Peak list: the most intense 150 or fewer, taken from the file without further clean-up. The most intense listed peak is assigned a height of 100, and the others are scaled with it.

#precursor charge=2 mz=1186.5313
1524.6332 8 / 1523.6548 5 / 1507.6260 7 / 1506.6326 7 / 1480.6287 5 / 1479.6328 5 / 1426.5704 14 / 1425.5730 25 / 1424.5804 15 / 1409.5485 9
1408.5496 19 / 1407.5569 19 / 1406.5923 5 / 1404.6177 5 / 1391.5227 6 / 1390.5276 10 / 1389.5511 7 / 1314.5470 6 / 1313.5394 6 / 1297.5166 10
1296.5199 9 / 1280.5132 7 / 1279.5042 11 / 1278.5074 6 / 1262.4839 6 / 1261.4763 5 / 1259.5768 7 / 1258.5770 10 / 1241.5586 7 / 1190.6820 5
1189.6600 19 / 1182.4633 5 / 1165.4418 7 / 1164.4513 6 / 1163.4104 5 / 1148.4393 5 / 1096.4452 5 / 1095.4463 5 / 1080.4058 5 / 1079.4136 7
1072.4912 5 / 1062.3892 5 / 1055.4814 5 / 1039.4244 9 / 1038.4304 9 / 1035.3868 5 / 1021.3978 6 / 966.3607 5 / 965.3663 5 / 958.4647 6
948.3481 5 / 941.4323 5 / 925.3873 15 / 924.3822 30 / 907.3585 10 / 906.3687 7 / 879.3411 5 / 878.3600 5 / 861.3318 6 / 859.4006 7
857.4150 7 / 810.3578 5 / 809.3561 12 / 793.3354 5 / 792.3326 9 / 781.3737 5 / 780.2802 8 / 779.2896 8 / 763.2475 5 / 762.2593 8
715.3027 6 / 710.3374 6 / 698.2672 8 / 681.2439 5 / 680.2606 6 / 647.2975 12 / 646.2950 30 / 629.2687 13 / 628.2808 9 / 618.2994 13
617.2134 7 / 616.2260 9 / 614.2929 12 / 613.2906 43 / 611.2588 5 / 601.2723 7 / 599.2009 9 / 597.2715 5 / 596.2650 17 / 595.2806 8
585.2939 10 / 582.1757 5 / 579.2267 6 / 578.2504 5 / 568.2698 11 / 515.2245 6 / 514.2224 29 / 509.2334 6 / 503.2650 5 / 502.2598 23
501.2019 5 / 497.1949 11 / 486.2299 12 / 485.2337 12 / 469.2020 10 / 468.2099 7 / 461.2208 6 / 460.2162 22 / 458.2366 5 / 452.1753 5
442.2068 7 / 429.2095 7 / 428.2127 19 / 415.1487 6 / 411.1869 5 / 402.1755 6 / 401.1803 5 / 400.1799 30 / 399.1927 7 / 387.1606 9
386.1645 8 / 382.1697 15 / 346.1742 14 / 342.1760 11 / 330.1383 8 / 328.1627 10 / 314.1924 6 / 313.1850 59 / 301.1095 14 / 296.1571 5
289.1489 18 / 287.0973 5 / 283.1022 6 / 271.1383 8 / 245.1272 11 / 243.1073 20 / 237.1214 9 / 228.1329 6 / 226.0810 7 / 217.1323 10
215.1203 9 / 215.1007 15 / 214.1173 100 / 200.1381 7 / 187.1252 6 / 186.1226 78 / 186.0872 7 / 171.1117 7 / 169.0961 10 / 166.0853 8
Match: NVVDGQPFTNWYDNGSNQVAF
Chance of being right: 99%
Chemical formula: C106H146N28O35
Error: -1.0 ppm
Backbone bonds with an ion: 12 of 20
Termini: one end was not made by the enzyme
Peaks accounted for: 166.0853 = y1, 186.1226 = a2, 187.1252 = a2 isotope, 214.1173 = b2, 215.1203 = b2 isotope, 237.1214 = y2, 287.0973 = int DNG, 296.1571 = b3-NH3, 313.1850 = b3, 328.1627 = int PFT-H2O, 330.1383 = int SNQ, 342.1760 = int NQV, 346.1742 = int PFT, 387.1606 = int GSNQ, 400.1799 = int VDGQ, 401.1803 = int VDGQ isotope, 402.1755 = int TNW, 411.1869 = b4-NH3, 428.2127 = b4, 429.2095 = int SNQV, 460.2162 = int PFTN, 461.2208 = int PFTN isotope, 468.2099 = b5-NH3, 485.2337 = b5, 585.2939 = a6, 595.2806 = b6-H2O, 596.2650 = b6-NH3, 597.2715 = b6-NH3 isotope, 613.2906 = b6, 614.2929 = b6 isotope, 646.2950 = int PFTNW, 647.2975 = int PFTNW isotope, 710.3374 = b7, 809.3561 = int PFTNWY, 810.3578 = int PFTNWY isotope, 857.4150 = b8, 941.4323 = b9-NH3, 958.4647 = b9, 1055.4814 = b10-NH3, 1072.4912 = b10, 1241.5586 = b11-NH3, 1258.5770 = b11, 1259.5768 = b11 isotope, 1404.6177 = b12-NH3

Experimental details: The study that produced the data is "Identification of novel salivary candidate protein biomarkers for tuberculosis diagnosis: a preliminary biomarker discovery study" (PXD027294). This sample is of Homo sapiens origin. Sample conditions: material: saliva. For digestion, trypsin was used. Instrument = Q Exactive; fragmentation = HCD.